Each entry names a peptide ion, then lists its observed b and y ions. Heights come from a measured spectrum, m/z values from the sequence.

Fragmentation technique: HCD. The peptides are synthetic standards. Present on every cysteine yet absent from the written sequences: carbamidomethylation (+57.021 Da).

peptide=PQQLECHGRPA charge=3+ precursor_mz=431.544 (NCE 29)
```text
187.11 <2529> y2
226.12 <4482> b2
269.15 <3447> y5++
343.21 <690> y3
349.16 <4138> y6++
354.18 <3103> b3
400.23 <9999> y4
413.68 <1149> y7++
447.20 <230> b7++
467.26 <1494> b4
470.23 <2413> y8++
534.26 <2298> y9++
537.29 <5517> y5
553.76 <345> b9++
596.30 <1034> b5
598.29 <1723> y10++
697.32 <3332> y6
756.33 <345> b6
826.36 <2298> y7
939.45 <1494> y8
```

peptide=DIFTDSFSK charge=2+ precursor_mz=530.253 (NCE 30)
```text
147.11 <200> y1
229.12 <2199> b2
234.14 <700> y2
376.19 <200> b3
381.21 <400> y3
416.20 <500> y7++
468.25 <1000> y4
583.27 <1600> y5
684.32 <3798> y6
831.39 <9999> y7
```

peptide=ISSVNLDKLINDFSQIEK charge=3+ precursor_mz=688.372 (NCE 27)
```text
147.11 <400> y1
201.12 <2800> b2
276.16 <600> y2
288.16 <400> b3
387.22 <200> b4
389.24 <400> y3
485.78 <300> b9++
490.74 <300> y8++
501.27 <400> b5
517.30 <300> y4
547.28 <100> y9++
604.33 <1200> y5
614.35 <200> b6
656.86 <200> b12++
667.87 <500> y11++
725.38 <1700> y12++
729.38 <200> b7
730.39 <100> b13++
751.40 <1500> y6
773.91 <100> b14++
781.92 <1600> y13++
838.95 <7299> y14++
857.47 <700> b8
866.43 <1200> y7
888.48 <2099> y15++
894.48 <200> b16++
932.00 <9999> y16++
959.00 <100> b17++
970.56 <1500> b9
975.51 <9501> y17++
980.47 <4199> y8
1083.64 <300> b10
1093.55 <900> y9
1206.64 <600> y10
1334.73 <200> y11
1449.76 <100> y12
```